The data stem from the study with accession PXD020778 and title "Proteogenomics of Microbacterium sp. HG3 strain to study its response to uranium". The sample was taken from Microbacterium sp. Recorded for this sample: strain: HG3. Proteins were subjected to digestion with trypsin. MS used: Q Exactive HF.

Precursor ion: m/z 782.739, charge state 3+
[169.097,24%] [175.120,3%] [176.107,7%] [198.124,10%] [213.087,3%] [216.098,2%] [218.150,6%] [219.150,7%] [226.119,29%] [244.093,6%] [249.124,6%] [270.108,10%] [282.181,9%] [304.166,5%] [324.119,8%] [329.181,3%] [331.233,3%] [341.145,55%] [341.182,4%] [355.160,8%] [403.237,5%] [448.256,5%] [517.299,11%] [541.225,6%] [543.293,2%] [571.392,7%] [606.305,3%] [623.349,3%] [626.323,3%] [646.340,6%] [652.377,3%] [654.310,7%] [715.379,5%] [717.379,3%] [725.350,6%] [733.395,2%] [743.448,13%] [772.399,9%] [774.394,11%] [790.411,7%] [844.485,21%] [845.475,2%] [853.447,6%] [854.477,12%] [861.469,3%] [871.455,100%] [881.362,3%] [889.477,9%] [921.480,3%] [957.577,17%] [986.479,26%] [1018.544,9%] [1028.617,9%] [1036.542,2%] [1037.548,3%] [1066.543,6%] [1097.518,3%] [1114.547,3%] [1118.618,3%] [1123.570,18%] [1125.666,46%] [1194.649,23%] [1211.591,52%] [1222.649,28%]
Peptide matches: {"FTGGIGTVGVFVPQDPGAEGELAK": "99%"}
PTMs: none | Molecular formula: C106H164N26O34 | Calculated monoisotopic mass: 2345.1903 Da | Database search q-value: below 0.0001 | Order taken from the database: F1-T2, G3-V8, G20-E21, A23-K24
Annotation:
218.150 → y2
331.233 → y3
517.299 → y5
646.340 → y6
717.379 → y7
774.394 → y8
871.455 → y9
986.479 → y10
1114.547 → y11
1211.591 → y12
606.305 → y12++
249.124 → b2
733.395 → b8
790.411 → b9
889.477 → b10
1036.542 → b11
853.447 → y9-H2O
1097.518 → y11-NH3
715.379 → b8-H2O
772.399 → b9-H2O
1018.544 → b11-H2O
216.098 → internal TGG
226.119 → internal PGA
270.108 → internal DPG
304.166 → internal GVF
329.181 → internal TGGI
341.145 → internal PQD
355.160 → internal PGAE
403.237 → internal VGVF
541.225 → internal PGAEGE
1037.548 → b11 M+1
Looks chimeric with: TTPVRDALPDGVPALTGDVLAIR [z=3] - y1 175.120, y5 571.392, y8 844.485, b8 854.477, y9 957.577, y10 1028.617, b11 1123.570, y11 1125.666, b12 1222.649